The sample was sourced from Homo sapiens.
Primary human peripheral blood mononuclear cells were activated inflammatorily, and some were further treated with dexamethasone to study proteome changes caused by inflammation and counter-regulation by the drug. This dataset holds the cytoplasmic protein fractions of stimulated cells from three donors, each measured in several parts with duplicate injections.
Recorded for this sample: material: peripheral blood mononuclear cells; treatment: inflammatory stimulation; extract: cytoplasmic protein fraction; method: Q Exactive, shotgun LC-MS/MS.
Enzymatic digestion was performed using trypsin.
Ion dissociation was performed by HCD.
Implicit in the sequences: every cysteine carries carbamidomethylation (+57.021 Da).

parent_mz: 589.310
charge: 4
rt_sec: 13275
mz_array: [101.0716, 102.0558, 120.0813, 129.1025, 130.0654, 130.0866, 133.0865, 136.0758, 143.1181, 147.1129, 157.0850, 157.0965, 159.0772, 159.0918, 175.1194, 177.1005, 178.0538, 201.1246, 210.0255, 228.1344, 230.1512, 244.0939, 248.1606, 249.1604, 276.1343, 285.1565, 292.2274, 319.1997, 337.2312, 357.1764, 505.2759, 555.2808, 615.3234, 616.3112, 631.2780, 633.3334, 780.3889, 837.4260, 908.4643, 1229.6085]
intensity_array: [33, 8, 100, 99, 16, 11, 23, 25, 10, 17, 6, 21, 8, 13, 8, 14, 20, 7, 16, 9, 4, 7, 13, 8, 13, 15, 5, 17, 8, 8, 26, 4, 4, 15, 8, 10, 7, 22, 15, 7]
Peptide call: GVQYLNEIKDSVVAGFQWATK selected as M+1 (high, 90%)
Modifications: none; Elemental formula: C108H165N27O32; Cleavages seen: 9 of 20; From protein: Elongation factor 2 (EEF2, P13639); Protein positions: 668-688; Organism: Homo sapiens; Precursor neutral mass: 2353.211 Da (M+1 peak)
Peak assignments:
m/z 147.1129: y1
m/z 248.1606: y2
m/z 319.1997: y3
m/z 505.2759: y4
m/z 633.3334: y5
m/z 837.4260: y7
m/z 908.4643: y8
m/z 157.0965: b2
m/z 285.1565: b3
m/z 130.0866: y1-NH3
m/z 230.1512: y2-H2O
m/z 615.3234: y5-H2O
m/z 616.3112: y5-NH3
m/z 1229.6085: b11-H2O
m/z 129.1025: a2
m/z 228.1344: internal-VQ
m/z 244.0939: internal-NE
m/z 276.1343: internal-FQ
m/z 357.1764: internal-LNE
m/z 101.0716: imm. Q
m/z 102.0558: imm. E
m/z 120.0813: imm. F
m/z 136.0758: imm. Y
m/z 159.0918: imm. W